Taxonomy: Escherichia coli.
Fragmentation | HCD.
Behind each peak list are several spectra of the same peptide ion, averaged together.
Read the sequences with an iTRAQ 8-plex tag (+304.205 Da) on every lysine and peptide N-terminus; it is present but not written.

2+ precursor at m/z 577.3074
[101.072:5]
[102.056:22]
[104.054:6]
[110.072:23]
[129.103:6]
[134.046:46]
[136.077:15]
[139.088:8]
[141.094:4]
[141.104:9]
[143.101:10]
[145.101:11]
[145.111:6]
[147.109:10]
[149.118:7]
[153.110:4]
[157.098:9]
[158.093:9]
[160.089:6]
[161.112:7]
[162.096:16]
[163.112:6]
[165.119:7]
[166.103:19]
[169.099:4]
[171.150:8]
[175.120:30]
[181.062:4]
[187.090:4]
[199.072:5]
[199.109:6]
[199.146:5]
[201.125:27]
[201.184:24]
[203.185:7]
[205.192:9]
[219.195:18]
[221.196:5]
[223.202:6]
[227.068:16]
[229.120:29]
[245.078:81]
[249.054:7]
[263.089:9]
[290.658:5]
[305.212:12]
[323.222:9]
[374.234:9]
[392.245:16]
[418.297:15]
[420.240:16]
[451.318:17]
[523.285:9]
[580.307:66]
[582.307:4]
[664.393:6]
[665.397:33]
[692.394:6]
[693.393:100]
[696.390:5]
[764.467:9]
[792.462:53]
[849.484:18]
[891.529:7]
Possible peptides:
* SMGLVVED: 99%
PTMs: only the fixed ones | Formula: C42[13C]7H84N11[15N]O17S | Explained intensity: 47% | Bond coverage: 7 of 7 | Protein: Large ribosomal subunit protein uL11 (rplK, P0A7J7) | Position in protein: 135-142 | Protein's organism: Escherichia coli | Order taken from the database: none
Peak annotations: 134.046 -> y1 +D, 263.089 -> y2 +E, 392.245 -> b1 +S, 523.285 -> b2 +M, 580.307 -> b3 +G, 693.393 -> b4 +L, 792.462 -> b5 +V, 891.529 -> b6 +V, 245.078 -> y2-H2O, 665.397 -> a4, 764.467 -> a5, 102.056 -> imm. E, 104.054 -> imm. M, 305.212 -> cleaved tag